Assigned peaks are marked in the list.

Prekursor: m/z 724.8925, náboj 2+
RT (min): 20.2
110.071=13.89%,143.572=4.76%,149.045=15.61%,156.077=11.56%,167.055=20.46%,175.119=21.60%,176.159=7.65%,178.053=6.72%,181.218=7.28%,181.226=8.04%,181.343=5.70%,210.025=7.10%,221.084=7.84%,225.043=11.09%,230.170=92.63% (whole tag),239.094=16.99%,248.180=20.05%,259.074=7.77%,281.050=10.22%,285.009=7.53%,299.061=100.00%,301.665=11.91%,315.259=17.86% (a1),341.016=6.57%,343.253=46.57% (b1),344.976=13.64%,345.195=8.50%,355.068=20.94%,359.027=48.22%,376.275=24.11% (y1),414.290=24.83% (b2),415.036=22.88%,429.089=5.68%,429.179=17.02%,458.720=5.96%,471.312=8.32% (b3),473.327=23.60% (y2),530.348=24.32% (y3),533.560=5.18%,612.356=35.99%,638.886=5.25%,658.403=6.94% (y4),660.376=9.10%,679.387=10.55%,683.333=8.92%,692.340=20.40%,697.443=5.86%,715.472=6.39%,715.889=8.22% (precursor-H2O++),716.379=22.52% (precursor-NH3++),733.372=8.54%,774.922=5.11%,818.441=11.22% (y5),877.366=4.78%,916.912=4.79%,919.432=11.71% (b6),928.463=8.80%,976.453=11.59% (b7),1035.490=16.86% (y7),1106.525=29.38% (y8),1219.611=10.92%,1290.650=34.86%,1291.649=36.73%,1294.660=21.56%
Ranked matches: {"(+229.16)-LAGC(+57.02)C(+57.02)QGPK(+229.16)": 0.99}
Calculated mass: 1447.7681 Da
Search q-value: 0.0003
Protein: Disulfide reductase (DQK91_21720, A0A6P1ZBR9)
Organism: Oceanidesulfovibrio marinus
Measured neutral mass: 1447.770 Da
Cleavage: one end was not made by the enzyme
Order taken from the database: none

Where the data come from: The sample derives from Oceanidesulfovibrio marinus. Recorded for this sample: run type: fraction series; strain: CS1; material: cells. Proteolytic enzyme: trypsin. Recorded with HCD fragmentation (instrument: Q Exactive Plus).